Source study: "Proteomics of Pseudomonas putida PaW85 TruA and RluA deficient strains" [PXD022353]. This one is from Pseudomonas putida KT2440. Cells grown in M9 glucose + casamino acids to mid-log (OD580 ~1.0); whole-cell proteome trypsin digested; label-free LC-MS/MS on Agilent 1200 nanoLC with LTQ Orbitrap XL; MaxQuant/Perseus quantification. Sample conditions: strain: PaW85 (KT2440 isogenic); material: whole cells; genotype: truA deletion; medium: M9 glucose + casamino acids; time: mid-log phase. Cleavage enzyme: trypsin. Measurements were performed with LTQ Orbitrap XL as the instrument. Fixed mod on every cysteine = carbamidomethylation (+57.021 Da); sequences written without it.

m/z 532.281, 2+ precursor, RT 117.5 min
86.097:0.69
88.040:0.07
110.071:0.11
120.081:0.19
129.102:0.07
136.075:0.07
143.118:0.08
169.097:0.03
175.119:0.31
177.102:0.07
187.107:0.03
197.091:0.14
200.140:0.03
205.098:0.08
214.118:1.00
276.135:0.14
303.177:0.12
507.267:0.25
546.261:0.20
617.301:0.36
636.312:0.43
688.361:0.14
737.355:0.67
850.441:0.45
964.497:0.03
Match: VNLTEFANR
Match probability: 99%
Modified residues: none
Theoretical neutral mass: 1062.5458 Da
Matched intensity: 72%
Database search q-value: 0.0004
Protein's organism: Pseudomonas putida
Observed mass: 1062.547 Da
Order not fixed by the main ion series: V1-N2, F6-N8
Explained peaks: 86.10 = immonium L/I; 120.08 = immonium F; 175.12 = y(1); 197.09 = b(2)-NH3; 214.12 = b(2); 507.27 = y(4); 636.31 = y(5); 737.36 = y(6); 850.44 = y(7)